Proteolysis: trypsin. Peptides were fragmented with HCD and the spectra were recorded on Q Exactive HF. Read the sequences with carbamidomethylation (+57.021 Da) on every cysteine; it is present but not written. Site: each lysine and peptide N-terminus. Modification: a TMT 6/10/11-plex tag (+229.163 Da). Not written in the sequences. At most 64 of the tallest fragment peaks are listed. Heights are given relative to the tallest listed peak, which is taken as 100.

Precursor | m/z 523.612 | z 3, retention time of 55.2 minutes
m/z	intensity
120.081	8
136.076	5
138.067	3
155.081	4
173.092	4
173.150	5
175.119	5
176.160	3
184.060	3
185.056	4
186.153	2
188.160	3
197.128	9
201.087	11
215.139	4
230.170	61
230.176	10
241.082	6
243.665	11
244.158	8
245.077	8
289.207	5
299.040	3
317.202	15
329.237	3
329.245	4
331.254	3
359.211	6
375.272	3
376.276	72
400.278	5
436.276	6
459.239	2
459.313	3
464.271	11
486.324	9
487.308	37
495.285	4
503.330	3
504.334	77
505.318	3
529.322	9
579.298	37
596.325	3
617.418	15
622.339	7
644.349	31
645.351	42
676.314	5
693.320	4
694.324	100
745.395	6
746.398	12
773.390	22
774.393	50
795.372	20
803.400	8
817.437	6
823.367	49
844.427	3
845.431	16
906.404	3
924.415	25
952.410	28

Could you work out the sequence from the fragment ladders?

Neutral mass 1567.814 Da (precursor m/z 523.612, 3+).

y ladder as read from the C-terminus, with water plus a proton (19.018) as the base:
y1 376.276: +357.258 = K(+229.16)
y2 504.334: +128.058 = Q
y3 617.418: +113.084 = L/I
What is left from the last y ion to MH+: 951.40 = a stretch of undetermined residues

For the b series, read from the N-terminus and start from a proton (1.007):
b1 317.202: +316.195 = S with the terminal +229.16
b2 464.271: +147.069 = F
b3 579.298: +115.027 = D
b4 694.324: +115.026 = D
b5 823.367: +129.043 = E
b6 952.410: +129.043 = E
MH+ less water exceeds the last b ion by 598.40, corresponding to a stretch of undetermined residues

The matched peptide is SFDDEEIQK, calculated mass 1567.814 Da. The steps do not tell L from I, so the letters chosen there are not shown by the ladders.

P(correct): 0.99
Marked peaks: 120.081 F immonium | 230.170 intact tag | 244.158 y2-17^2 | 245.077 DE internal | 289.207 a1 | 317.202 b1 | 376.276 y1 | 436.276 a2 | 464.271 b2 | 486.324 y2-18 | 487.308 y2-17 | 504.334 y2 | 579.298 b3 | 617.418 y3 | 676.314 b4-18 | 694.324 b4 | 795.372 a5 | 823.367 b5 | 924.415 a6 | 952.410 b6